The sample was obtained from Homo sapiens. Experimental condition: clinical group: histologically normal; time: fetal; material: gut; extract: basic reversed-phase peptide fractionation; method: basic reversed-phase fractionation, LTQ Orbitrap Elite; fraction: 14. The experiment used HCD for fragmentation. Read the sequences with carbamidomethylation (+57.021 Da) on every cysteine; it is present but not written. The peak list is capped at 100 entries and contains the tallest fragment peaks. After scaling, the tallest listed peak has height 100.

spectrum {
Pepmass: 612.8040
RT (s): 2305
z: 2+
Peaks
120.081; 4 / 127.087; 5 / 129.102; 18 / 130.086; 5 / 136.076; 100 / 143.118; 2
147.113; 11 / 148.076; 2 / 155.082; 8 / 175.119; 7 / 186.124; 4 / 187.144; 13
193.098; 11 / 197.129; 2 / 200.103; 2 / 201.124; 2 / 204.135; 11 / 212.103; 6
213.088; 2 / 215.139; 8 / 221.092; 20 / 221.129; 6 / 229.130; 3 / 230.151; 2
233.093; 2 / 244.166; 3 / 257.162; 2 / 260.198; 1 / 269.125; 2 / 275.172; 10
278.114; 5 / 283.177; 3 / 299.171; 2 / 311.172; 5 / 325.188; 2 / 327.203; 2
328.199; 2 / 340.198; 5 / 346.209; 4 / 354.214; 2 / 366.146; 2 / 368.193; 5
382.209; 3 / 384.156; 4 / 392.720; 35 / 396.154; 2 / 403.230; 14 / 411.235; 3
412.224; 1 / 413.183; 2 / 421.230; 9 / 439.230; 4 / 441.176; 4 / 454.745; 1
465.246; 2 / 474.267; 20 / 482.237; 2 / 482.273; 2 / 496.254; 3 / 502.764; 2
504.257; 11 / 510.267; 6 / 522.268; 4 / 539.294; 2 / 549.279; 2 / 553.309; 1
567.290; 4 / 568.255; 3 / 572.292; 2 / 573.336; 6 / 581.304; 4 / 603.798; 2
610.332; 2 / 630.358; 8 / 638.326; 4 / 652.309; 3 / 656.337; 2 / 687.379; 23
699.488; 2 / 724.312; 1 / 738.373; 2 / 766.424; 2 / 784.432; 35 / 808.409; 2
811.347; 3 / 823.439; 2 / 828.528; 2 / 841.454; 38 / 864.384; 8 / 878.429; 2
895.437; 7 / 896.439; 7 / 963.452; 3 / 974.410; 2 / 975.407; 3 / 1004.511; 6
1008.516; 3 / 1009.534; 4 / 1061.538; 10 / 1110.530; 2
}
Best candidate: YGYGPGGVAGAAGK [very strong, 99%]
PTMs: none | Precursor error: -0.0 ppm | Intensity explained: 70% | Cleavages seen: 13 of 13 | Protein match: Elastin (ELN, P15502)
Fragment annotation: 127.087 is int. GP-CO | 129.102 is y1-H2O | 130.086 is y1-NH3 | 136.076 is immonium Y | 147.113 is y1 | 155.082 is int. GP | 186.124 is y2-H2O | 193.098 is a2 | 200.103 is int. AGA | 204.135 is y2 | 212.103 is int. GPG | 221.092 is b2 | 257.162 is y3-H2O | 269.125 is int. GPGG | 275.172 is y3 | 278.114 is int. GYG | 299.171 is int. VAGA | 311.172 is int. PGGV | 328.199 is y4-H2O | 346.209 is y4 | 366.146 is b3-H2O | 382.209 is int. PGGVA | 384.156 is b3 | 392.720 is y10^2+ | 403.230 is y5 | 413.183 is a4 | 421.230 is y11^2+ | 439.230 is int. PGGVAG | 441.176 is b4 | 474.267 is y6 | 502.764 is y12^2+ | 573.336 is y7 | 603.798 is parent-H2O^2+ | 630.358 is y8 | 687.379 is y9 | 784.432 is y10 | 841.454 is y11 | 1004.511 is y12 | 1061.538 is y13